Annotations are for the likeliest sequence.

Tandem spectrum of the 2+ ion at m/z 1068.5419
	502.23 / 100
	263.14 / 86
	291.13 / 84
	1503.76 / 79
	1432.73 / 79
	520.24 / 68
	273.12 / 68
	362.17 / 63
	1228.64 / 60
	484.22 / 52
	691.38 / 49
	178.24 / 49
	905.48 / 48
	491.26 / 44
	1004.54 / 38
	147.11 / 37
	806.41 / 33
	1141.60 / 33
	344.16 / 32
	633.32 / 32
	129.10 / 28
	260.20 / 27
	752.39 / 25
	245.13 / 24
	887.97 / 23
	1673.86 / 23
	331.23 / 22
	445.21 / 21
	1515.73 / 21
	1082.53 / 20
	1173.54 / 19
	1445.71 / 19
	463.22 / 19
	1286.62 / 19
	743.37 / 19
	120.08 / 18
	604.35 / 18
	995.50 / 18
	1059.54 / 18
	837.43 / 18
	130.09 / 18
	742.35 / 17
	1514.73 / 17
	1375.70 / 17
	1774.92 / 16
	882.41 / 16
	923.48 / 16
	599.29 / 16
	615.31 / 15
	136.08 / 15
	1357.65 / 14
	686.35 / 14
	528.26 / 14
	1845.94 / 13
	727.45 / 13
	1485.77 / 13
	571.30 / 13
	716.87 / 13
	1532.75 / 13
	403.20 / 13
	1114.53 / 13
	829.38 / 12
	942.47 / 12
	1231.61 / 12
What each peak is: y1 = 147.11, y2 = 260.20, y3 = 331.23, y4 = 491.26, y5 = 604.35, y6 = 691.38, y7 = 806.41, y8 = 905.48, y9 = 1004.54, y10 = 1141.60, y10²⁺ = 571.30, y11 = 1228.64, y12 = 1375.70, y13 = 1432.73, y13²⁺ = 716.87, y14 = 1503.76, y14²⁺ = 752.39, y16 = 1673.86, y16²⁺ = 837.43, y17 = 1774.92, y17²⁺ = 887.97, y18 = 1845.94, y18²⁺ = 923.48, b2 = 291.13, b3 = 362.17, b4 = 463.22, b5 = 520.24, b6 = 633.32, b12 = 1231.61, b14 = 1445.71, b15 = 1532.75, y1-H2O = 129.10, y1-NH3 = 130.09, y14-H2O = 1485.77, b2-H2O = 273.12, b3-H2O = 344.16, b4-H2O = 445.21, b5-H2O = 502.23, b6-H2O = 615.31, b7-H2O = 686.35, b8-H2O = 743.37, b11-H2O = 1114.53, b15-H2O = 1514.73, a2 = 263.14, precursor-H2O²⁺ = 1059.54, imm(F) = 120.08, b15-H2O 13C = 1515.73
Hits:
* (ac)-TFATGIAGFSHVVDSIC(cam)AIK - 80%
Observed mass: 2135.069 Da

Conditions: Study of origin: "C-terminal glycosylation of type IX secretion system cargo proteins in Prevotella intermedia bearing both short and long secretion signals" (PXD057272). Source organism: Prevotella intermedia ATCC 25611 = DSM 20706. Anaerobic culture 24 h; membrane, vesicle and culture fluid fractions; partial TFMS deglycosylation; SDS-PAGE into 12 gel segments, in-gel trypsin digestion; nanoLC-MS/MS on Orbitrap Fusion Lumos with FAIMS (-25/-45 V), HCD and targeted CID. Conditions of this sample: strain: ATCC 25611; medium: brain-heart infusion and tryptic soy broth with hemin, vitamin K and cysteine; time: 24 h growth. Proteins were cut into peptides with trypsin. Data acquired on Orbitrap Fusion Lumos.